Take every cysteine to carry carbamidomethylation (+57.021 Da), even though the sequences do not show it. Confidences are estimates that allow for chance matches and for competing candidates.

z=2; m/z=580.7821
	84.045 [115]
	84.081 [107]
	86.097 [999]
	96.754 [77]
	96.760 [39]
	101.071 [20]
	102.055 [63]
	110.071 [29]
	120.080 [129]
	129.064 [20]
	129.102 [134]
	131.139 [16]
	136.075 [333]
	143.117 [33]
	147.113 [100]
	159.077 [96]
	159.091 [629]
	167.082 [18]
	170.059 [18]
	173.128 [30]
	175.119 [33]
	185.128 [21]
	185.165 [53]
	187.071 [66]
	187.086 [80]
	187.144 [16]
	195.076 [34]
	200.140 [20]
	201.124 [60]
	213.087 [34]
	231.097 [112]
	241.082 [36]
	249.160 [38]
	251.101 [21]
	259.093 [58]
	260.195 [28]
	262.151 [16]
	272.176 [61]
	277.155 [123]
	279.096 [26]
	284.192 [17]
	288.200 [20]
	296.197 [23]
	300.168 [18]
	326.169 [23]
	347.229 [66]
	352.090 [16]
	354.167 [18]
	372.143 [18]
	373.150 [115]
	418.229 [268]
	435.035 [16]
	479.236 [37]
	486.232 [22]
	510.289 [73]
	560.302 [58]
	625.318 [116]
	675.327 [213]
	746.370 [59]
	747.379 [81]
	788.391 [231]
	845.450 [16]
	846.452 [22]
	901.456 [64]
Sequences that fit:
- EEIYDYSIK picked at isotope +1 90%
Modifications: none
Molecular formula: C53H78N10O19
Order not shown by the fragments: none
Matched peaks:
84.045  E-H2O immonium
84.081  K-NH3 immonium
86.097  L/I immonium
102.055  a1+
129.102  y1-H2O+
136.075  Y immonium
147.113  y1+
173.128  int(SI-CO)
201.124  int(SI)
231.097  a2+
241.082  b2-H2O+
249.160  int(IY-CO)
251.101  int(YS)
259.093  b2+
260.195  y2+
277.155  int(IY)
279.096  int(YD)
347.229  y3+
354.167  b3-H2O+
510.289  y4+
625.318  y5+
788.391  y6+
901.456  y7+
Another precursor seems to contribute: DAWLDAAPSSK [z=2] - b2+ 187.071, b3+ 373.150, y4+ 418.229, b4+ 486.232, y6+ 560.302, y7+ 675.327

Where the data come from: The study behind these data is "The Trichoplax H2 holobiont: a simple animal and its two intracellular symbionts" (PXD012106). Derived from Trichoplax sp. H2. The sample: material: whole animals. The sample was digested using trypsin. Instrument: Q Exactive, HCD.